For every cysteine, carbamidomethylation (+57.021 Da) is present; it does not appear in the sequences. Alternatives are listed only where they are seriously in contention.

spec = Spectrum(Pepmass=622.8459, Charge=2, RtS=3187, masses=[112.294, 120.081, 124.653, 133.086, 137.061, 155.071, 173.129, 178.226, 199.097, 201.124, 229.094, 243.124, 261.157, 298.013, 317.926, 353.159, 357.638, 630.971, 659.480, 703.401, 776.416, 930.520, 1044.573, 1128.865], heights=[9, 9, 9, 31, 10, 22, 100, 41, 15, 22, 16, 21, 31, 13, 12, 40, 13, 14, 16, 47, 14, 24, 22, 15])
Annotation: 261.157 is y2; 703.401 is y6; 1044.573 is y9; 201.124 is b2; 173.129 is a2; 229.094 is NN internal
Top hit: SINNIDITLNK
Probability correct: 90%
Modifications: none; Elemental formula: C53H93N15O19; Calculated mass: 1243.6772 Da; Share of listed intensity explained: 42%; Bonds covered: 3 of 10; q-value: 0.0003; Organism: Plasmodium berghei; Precursor neutral mass: 1243.677 Da

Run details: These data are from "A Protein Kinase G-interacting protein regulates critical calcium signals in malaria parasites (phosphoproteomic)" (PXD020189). Species: Plasmodium berghei ANKA. The sample: strain: ANKA. Cleaved with trypsin. MS instrument: Orbitrap Fusion Lumos.